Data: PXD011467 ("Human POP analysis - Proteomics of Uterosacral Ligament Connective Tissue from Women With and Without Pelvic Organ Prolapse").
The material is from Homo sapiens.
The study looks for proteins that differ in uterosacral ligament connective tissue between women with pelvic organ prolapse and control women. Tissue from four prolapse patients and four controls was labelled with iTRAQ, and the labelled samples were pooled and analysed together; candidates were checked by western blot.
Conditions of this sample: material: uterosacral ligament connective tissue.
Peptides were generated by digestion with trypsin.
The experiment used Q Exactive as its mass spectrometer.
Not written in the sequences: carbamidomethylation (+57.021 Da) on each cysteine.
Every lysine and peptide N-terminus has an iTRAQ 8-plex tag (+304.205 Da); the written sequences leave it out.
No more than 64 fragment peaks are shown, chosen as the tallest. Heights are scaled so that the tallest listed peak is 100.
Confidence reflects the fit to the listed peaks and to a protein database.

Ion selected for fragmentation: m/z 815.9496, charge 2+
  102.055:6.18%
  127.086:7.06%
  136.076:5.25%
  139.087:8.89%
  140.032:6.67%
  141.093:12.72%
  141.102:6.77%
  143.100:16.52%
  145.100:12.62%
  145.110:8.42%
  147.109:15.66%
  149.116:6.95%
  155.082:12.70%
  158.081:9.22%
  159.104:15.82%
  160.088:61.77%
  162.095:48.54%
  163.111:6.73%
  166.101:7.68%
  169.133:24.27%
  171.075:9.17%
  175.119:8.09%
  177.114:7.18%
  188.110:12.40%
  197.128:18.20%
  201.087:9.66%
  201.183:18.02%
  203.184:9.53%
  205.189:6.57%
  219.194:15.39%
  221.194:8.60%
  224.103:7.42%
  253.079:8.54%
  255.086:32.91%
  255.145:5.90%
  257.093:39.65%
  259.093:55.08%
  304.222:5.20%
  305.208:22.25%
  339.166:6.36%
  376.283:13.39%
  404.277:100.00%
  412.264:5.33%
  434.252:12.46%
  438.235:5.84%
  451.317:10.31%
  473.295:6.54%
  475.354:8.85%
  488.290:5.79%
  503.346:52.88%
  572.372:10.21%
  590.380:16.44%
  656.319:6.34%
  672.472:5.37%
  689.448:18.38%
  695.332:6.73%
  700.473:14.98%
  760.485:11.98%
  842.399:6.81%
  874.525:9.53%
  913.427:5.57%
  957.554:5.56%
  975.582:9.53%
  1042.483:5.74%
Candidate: VSVVANTPSGPVEA
Estimated confidence: 0.80
Close rivals: none of these (0.20)
Annotated peaks:
* 656.319 = y7
* 404.277 = b1
* 590.380 = b3
* 689.448 = b4
* 760.485 = b5
* 874.525 = b6
* 975.582 = b7
* 201.087 = y2-H2O
* 473.295 = b2-H2O
* 572.372 = b3-H2O
* 957.554 = b7-H2O
* 376.283 = a1
* 339.166 = internal PSGP
* 438.235 = internal PSGPV
* 102.055 = imm(E)